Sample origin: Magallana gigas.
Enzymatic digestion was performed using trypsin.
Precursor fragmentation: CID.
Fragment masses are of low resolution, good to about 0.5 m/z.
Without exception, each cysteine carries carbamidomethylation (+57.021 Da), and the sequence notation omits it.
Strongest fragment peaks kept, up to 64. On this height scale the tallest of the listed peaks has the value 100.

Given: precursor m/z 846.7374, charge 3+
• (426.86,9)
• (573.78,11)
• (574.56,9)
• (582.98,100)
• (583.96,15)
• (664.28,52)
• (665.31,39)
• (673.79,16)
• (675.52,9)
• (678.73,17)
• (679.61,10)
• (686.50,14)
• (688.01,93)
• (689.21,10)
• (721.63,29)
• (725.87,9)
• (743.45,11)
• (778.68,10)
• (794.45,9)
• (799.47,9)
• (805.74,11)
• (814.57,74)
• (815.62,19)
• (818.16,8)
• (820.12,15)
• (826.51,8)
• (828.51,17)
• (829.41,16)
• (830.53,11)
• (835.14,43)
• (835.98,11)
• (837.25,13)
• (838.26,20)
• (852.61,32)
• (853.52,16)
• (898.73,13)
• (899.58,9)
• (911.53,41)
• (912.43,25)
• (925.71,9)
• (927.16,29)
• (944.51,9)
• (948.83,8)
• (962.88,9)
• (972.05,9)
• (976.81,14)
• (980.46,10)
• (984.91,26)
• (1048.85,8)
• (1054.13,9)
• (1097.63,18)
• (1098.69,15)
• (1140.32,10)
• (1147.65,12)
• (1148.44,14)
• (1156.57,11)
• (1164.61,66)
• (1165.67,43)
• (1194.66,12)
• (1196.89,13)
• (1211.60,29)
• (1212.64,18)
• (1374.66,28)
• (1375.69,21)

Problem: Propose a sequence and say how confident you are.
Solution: IIDTQDGPAWNYPSQPYTCAIK (high)

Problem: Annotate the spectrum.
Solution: 426.86 [y7++] | 582.98 [y10++] | 664.28 [y11++] | 686.50 [b6] | 688.01 [b12++] | 721.63 [y12++] | 743.45 [b7] | 814.57 [y13++] | 835.14 [b15-H2O++] | 852.61 [y7] | 853.52 [y7 isotope] | 898.73 [y15++] | 911.53 [b9] | 912.43 [b9 isotope] | 927.16 [y16++] | 980.46 [y8] | 1048.85 [y18++] | 1097.63 [b10] | 1098.69 [b10 isotope] | 1140.32 [b20++] | 1147.65 [y20-H2O++ or y10-NH3] | 1156.57 [y20++] | 1164.61 [y10] | 1165.67 [y10 isotope] | 1196.89 [b21++] | 1211.60 [b11] | 1212.64 [b11 isotope] | 1374.66 [b12] | 1375.69 [b12 isotope]

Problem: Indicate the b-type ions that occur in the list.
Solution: b6, b7, b9, b10, b11, b12, b20 and b21.

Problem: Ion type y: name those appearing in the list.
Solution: y7, y8, y10, y11, y12, y13, y15, y16, y18 and y20.

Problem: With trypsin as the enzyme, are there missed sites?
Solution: Count: 0.

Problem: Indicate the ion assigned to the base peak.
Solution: m/z 582.98 corresponds to y10++, i.e. the last 10 residues (PSQPYTCAIK), charge 2+.